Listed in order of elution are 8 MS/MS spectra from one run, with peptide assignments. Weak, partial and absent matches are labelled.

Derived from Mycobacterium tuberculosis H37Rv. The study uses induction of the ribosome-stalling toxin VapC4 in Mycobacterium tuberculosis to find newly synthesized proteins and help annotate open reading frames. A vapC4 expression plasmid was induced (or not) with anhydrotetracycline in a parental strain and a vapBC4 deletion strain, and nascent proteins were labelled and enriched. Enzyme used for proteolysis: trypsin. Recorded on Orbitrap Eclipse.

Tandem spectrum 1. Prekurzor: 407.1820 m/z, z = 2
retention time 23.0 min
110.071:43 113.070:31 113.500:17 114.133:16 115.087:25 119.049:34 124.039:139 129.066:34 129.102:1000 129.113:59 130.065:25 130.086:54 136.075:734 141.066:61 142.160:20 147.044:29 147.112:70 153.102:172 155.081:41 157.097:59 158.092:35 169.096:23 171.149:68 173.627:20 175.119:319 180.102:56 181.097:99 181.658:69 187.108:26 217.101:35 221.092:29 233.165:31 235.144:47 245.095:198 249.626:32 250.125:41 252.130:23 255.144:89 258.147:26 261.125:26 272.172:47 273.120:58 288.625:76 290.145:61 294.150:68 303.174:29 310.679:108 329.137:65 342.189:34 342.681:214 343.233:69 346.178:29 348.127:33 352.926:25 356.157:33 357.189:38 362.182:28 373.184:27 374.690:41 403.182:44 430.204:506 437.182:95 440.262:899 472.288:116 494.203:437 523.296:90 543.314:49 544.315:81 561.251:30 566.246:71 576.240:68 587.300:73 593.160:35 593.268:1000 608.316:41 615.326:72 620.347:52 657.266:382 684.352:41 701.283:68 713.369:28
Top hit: GVYGM(ox)DR (high)
Formula: C33H52N10O12S; Matched intensity: 52%; Measured neutral mass: 812.349 Da
Matched peaks: 175.119 [y1]; 290.145 [y2]; 437.182 [y3]; 494.203 [y4]; 657.266 [y5]; 329.137 [y5²⁺]; 157.097 [b2]; 158.092 [y1-NH3]; 273.120 [y2-NH3]; 373.184 [y3-CH4SO]; 430.204 [y4-CH4SO]; 593.268 [y5-CH4SO]; 129.102 [a2]; 129.113 [imm(R)]; 136.075 [imm(Y)]

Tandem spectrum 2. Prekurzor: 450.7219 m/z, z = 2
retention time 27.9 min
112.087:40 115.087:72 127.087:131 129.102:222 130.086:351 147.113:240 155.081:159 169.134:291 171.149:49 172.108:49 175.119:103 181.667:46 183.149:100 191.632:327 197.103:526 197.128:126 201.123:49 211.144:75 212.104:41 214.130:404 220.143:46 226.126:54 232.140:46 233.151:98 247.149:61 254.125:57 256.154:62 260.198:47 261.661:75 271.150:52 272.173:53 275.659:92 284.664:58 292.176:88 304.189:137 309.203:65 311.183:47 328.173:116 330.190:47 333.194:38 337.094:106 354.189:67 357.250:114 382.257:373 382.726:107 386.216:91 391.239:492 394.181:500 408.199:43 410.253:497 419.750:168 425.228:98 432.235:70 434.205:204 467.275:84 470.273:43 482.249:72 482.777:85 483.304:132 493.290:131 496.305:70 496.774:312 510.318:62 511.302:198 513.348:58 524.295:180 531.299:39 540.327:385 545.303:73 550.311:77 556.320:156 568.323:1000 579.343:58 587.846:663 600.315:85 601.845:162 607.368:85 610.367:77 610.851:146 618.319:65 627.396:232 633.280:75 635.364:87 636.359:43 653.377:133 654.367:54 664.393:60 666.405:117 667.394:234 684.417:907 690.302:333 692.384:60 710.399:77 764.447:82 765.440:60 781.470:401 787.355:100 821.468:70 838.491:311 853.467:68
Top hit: LPGGC(cam)GSPR (fairly high)
Formula: C36H61N13O12S; Matched intensity: 9%; Measured neutral mass: 899.429 Da
Matched peaks: 175.119 [y1]; 272.173 [y2]; 633.280 [y6]; 690.302 [y7]; 787.355 [y8]; 394.181 [y8²⁺]; 211.144 [b2]; 183.149 [a2]; 112.087 [imm(R-NH3)]
Likely co-fragmented peptide: GRPVTGPGNRPLK (3+, m/z 450.27): 147.113 [y1]; 214.130 [b2]; 260.198 [y2]; 311.183 [b3]; 357.250 [y3]; 410.253 [b4]; 511.302 [b5]; 568.323 [b6]; 627.396 [y5]; 684.417 [y6]; 781.470 [y7]; 838.491 [y8]

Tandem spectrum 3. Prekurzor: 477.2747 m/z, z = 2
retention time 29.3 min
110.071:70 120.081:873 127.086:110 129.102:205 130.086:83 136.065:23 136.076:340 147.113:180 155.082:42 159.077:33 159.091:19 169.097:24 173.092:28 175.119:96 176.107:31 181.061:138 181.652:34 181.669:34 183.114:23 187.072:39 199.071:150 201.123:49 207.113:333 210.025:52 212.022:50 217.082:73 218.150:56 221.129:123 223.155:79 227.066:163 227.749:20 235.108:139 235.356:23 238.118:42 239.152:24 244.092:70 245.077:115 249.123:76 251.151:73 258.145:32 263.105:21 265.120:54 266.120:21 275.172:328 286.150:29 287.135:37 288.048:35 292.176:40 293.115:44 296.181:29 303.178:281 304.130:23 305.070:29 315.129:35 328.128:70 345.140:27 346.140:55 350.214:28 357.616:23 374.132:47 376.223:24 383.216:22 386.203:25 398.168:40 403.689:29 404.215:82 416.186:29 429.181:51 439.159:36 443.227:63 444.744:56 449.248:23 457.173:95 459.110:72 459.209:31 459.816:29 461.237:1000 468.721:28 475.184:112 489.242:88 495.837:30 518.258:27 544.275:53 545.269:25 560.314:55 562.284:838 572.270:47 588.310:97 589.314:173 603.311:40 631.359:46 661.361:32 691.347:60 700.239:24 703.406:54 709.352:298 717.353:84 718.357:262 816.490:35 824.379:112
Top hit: HLVEVTQK (fairly high)
Formula: C42H72N12O13; Matched intensity: 14%; Measured neutral mass: 952.535 Da
Matched peaks: 147.113 [y1]; 275.172 [y2]; 376.223 [y3]; 703.406 [y6]; 816.490 [y7]; 251.151 [b2]; 350.214 [b3]; 404.215 [b7²⁺]; 129.102 [y1-H2O]; 130.086 [y1-NH3]; 258.145 [y2-NH3]; 560.314 [b5-H2O]; 661.361 [b6-H2O]; 223.155 [a2]; 110.071 [imm(H)]
Likely co-fragmented peptide: EDFTGEGAK (2+, m/z 477.21): 218.150 [y2]; 245.077 [b2]; 461.237 [y5]; 562.284 [y6]; 709.352 [y7]; 824.379 [y8]

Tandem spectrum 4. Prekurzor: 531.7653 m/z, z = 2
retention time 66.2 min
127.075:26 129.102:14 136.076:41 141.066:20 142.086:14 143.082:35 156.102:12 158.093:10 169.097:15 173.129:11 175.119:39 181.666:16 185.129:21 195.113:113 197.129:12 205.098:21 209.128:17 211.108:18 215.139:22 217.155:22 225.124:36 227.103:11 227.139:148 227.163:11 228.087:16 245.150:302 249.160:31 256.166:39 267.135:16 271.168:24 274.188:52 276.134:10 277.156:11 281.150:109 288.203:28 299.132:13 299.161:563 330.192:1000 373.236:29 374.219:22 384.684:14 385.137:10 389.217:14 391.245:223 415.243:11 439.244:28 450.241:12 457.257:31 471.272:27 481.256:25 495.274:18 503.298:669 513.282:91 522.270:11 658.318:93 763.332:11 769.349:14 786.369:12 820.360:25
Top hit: LYQPGDDVR (fairly high)
Formula: C46H71N13O16; Matched intensity: 8%; Measured neutral mass: 1061.516 Da
Matched peaks: 175.119 [y1]; 274.188 [y2]; 389.217 [y3]; 658.318 [y6]; 786.369 [y7]; 277.156 [b2]; 158.093 [y1-NH3]; 769.349 [y7-NH3]; 384.684 [y7-H2O²⁺]; 249.160 [a2]; 136.076 [imm(Y)]

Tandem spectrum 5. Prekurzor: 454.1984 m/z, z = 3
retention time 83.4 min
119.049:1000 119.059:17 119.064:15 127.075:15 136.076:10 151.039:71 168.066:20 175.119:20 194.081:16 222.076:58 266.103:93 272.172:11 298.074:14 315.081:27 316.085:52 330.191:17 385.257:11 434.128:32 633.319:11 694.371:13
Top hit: DEGSMAHTDELR (low)
Measured neutral mass: 1359.573 Da
Matched peaks: 175.119 [y1]; 633.319 [y5]

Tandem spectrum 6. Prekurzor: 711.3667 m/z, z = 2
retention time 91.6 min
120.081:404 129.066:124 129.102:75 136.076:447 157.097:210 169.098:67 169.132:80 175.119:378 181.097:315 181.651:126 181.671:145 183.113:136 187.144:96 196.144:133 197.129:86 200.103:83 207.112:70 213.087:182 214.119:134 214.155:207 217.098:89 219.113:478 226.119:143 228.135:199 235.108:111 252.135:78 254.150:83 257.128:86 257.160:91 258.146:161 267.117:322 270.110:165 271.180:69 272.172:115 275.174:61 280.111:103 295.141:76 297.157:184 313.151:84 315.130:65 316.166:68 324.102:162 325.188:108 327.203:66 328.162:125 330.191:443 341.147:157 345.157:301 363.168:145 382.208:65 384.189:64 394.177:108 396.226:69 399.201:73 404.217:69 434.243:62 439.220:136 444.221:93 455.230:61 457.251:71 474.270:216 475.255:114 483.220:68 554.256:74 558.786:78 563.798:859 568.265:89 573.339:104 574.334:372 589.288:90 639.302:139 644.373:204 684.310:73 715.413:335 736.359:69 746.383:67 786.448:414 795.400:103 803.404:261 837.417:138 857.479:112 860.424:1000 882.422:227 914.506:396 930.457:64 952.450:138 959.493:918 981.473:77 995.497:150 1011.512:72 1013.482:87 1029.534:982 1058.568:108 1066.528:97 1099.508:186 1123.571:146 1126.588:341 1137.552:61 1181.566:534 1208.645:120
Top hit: VGAAGALSGVAEYEK (fairly high)
Formula: C62H100N16O22; Matched intensity: 12%; Measured neutral mass: 1420.719 Da
Matched peaks: 439.220 [y3]; 568.265 [y4]; 639.302 [y5]; 795.400 [y7]; 882.422 [y8]; 995.497 [y9]; 1066.528 [y10]; 1123.571 [y11]; 157.097 [b2]; 228.135 [b3]; 258.146 [y2-H2O]; 589.288 [y12-NH3²⁺]; 129.102 [a2]; 136.076 [imm(Y)]
Likely co-fragmented peptide: GAFSVVGGGDSAAAVR (2+, m/z 710.86): 129.066 [b2]; 175.119 [y1]; 363.168 [b4]; 574.334 [y6]; 746.383 [y8]; 803.404 [y9]; 860.424 [y10]; 959.493 [y11]; 1058.568 [y12]

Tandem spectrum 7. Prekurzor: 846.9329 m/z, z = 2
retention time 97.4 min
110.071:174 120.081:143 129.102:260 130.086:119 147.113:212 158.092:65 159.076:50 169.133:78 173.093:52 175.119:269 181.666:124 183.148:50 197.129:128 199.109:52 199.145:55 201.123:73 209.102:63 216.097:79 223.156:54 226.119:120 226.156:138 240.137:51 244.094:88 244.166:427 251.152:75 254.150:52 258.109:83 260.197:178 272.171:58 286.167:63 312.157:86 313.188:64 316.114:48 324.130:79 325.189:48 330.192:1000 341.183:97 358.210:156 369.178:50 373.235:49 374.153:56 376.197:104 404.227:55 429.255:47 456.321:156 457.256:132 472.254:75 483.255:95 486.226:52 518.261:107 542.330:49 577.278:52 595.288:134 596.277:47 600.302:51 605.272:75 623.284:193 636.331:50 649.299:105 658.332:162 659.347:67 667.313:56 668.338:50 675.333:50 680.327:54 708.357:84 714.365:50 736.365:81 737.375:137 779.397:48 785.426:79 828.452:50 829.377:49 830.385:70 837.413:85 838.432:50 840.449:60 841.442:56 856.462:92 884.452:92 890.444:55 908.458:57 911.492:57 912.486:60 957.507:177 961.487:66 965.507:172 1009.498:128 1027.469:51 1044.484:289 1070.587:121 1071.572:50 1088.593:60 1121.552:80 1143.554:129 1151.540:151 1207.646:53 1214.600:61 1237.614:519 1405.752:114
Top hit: EAVDAHLTAAGDLANPK (high)
Formula: C72H117N21O26; Matched intensity: 32%; Measured neutral mass: 1691.851 Da
Matched peaks: 147.113 [y1]; 244.166 [y2]; 358.210 [y3]; 429.255 [y4]; 542.330 [y5]; 785.426 [y8]; 856.462 [y9]; 957.507 [y10]; 1070.587 [y11]; 1207.646 [y12]; 486.226 [b5]; 623.284 [b6]; 736.365 [b7]; 837.413 [b8]; 908.458 [b9]; 1151.540 [b12]; 668.338 [b14²⁺]; 129.102 [y1-H2O]; 130.086 [y1-NH3]; 226.156 [y2-H2O]; 341.183 [y3-NH3]; 605.272 [b6-H2O]; 890.444 [b9-H2O]; 961.487 [b10-H2O]; 173.093 [a2]; 595.288 [a6]; 838.432 [parent-NH3²⁺]; 244.094 [int. AGD]; 324.130 [int. DAH]; 110.071 [imm(H)]

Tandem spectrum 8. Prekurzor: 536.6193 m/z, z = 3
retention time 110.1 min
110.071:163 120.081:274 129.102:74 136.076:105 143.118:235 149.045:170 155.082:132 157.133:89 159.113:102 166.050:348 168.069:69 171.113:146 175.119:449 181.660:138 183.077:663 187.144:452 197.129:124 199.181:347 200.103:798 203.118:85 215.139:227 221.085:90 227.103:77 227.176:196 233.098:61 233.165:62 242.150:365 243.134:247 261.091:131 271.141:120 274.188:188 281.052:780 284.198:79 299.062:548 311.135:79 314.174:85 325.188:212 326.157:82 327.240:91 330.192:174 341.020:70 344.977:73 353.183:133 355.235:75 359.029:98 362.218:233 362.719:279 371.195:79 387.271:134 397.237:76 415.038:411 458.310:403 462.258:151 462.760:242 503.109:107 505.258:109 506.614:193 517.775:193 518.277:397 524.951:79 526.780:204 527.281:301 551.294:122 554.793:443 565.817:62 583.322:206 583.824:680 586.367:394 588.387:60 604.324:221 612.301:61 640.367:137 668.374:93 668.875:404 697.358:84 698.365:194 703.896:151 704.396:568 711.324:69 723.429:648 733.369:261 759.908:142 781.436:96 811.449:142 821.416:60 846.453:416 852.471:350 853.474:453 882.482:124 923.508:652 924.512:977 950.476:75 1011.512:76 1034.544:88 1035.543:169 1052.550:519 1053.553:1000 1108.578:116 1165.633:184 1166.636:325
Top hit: TLGLDPETGHEIVAR (fairly high)
Formula: C69H114N20O24; Matched intensity: 12%; Measured neutral mass: 1606.836 Da
Matched peaks: 175.119 [y1]; 458.310 [y4]; 781.436 [y7]; 882.482 [y8]; 1108.578 [y10]; 554.793 [y10²⁺]; 612.301 [y11²⁺]; 697.358 [y13²⁺]; 215.139 [b2]; 197.129 [b2-H2O]; 187.144 [a2]; 110.071 [imm(H)]
Likely co-fragmented peptide: AQAGLLEAEHQAIVR (3+, m/z 535.96): 200.103 [b2]; 271.141 [b3]; 274.188 [y2]; 387.271 [y3]; 586.367 [y5]; 723.429 [y6]; 852.471 [y7]; 923.508 [y8]; 1052.550 [y9]; 1165.633 [y10]